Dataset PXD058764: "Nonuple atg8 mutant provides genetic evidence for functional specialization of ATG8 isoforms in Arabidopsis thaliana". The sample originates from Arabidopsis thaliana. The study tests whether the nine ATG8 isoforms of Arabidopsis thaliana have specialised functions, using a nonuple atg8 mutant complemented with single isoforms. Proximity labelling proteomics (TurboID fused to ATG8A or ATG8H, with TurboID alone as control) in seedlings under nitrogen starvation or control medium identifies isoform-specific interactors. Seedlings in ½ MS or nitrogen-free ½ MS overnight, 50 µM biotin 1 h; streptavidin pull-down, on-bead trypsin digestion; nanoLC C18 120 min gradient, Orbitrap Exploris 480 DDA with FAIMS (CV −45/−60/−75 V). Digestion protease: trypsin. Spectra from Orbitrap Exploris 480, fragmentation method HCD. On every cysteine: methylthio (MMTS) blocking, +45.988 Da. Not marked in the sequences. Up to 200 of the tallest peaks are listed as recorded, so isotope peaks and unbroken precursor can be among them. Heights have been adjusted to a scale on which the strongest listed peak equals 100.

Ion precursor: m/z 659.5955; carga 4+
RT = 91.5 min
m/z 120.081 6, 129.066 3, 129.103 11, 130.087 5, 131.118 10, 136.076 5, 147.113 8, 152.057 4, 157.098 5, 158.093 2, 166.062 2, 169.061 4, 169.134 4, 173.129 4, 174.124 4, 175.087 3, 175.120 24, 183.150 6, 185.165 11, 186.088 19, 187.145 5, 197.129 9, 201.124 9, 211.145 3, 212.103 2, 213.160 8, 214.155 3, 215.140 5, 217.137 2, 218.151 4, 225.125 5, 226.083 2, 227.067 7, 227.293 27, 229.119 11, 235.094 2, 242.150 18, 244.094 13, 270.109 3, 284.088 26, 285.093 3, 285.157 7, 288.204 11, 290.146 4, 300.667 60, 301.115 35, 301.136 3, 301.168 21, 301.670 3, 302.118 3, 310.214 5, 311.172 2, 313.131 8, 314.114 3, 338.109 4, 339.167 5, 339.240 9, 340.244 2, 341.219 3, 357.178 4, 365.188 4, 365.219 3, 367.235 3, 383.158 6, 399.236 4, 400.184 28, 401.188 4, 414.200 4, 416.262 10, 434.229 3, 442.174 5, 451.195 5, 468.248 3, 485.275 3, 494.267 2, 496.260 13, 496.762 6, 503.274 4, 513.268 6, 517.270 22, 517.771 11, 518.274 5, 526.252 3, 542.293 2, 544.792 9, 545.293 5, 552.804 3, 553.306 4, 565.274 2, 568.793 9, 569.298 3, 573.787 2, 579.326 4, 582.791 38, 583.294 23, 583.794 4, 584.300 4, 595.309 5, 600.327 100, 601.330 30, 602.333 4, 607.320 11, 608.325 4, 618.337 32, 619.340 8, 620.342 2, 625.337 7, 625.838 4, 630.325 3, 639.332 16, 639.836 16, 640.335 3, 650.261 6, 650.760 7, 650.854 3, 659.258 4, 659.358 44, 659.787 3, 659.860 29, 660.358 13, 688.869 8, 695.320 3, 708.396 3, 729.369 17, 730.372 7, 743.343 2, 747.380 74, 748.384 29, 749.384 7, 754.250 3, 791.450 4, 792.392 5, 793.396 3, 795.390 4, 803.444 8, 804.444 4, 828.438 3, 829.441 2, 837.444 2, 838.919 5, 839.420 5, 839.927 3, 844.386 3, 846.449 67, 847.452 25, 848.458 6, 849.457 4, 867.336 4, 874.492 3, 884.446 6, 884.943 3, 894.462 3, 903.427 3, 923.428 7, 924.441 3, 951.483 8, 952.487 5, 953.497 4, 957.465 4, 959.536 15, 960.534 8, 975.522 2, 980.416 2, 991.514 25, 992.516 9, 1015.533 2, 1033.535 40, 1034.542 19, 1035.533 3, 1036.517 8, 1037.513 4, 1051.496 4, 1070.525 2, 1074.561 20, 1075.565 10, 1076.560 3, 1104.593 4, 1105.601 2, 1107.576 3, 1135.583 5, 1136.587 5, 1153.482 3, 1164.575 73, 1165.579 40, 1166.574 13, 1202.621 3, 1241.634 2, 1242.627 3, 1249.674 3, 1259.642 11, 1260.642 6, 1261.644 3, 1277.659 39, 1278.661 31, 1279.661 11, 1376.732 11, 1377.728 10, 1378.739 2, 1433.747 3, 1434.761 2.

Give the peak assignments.
175.120,y1
288.204,y2
416.262,y3
618.337,y4
747.380,y5
846.449,y6
959.536,y7
1074.561,y8
1202.621,y9
1259.642,y10
630.325,y10++
242.150,b2
341.219,b3
607.320,b5
803.444,b7
1033.535,b9
517.270,b9++
1164.575,b10
582.791,b10++
1277.659,b11
639.332,b11++
1376.732,b12
688.869,b12++
1433.747,b13
838.919,b15++
158.093,y1-NH3
399.236,y3-NH3
600.327,y4-H2O
729.369,y5-H2O
365.188,y5-H2O++
828.438,y6-H2O
1241.634,y10-H2O
225.125,b2-NH3
1015.533,b9-H2O
573.787,b10-H2O++
214.155,a2
579.326,a5
1136.587,a10
129.103,int(VG-CO)
157.098,int(VG)
169.134,int(PV-CO)
173.129,int(VT-CO)
185.165,int(IV-CO)
186.088,int(GQ)
197.129,int(PV)
201.124,int(VT)
213.160,int(IV)
229.119,int(VE)
244.094,int(QD)
285.157,int(VGQ)
301.115,int(GQD)
339.167,int(QVE-H2O)
357.178,int(QVE)
400.184,int(VGQD)
414.200,int(GQDL)
401.188,int(VGQD) iso1
517.771,b9++ iso1
518.274,b9++ iso2
583.294,b10++ iso1
583.794,b10++ iso2
584.300,b10++ iso3
601.330,y4-H2O iso1
602.333,y4-H2O iso2
608.325,b5 iso1
619.340,y4 iso1
620.342,y4 iso2
639.836,b11++ iso1
640.335,b11++ iso2
730.372,y5-H2O iso1
748.384,y5 iso1
749.384,y5 iso2
804.444,b7 iso1
829.441,y6-H2O iso1
839.420,b15++ iso1
839.927,b15++ iso2
847.452,y6 iso1
848.458,y6 iso2
849.457,y6 iso3
960.534,y7 iso1
1034.542,b9 iso1
1075.565,y8 iso1
1076.560,y8 iso2
1165.579,b10 iso1
1166.574,b10 iso2
1242.627,y10-H2O iso1
1260.642,y10 iso1
1261.644,y10 iso2
1278.661,b11 iso1
1279.661,b11 iso2
1377.728,b12 iso1
1378.739,b12 iso2
1434.761,b13 iso1

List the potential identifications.
LQVEHPVTEMIVGQDLVEW(ox)QIR, fairly confident, 90%

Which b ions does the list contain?
b2, b3, b5, b7, b9, b10, b11, b12, b13 and b15.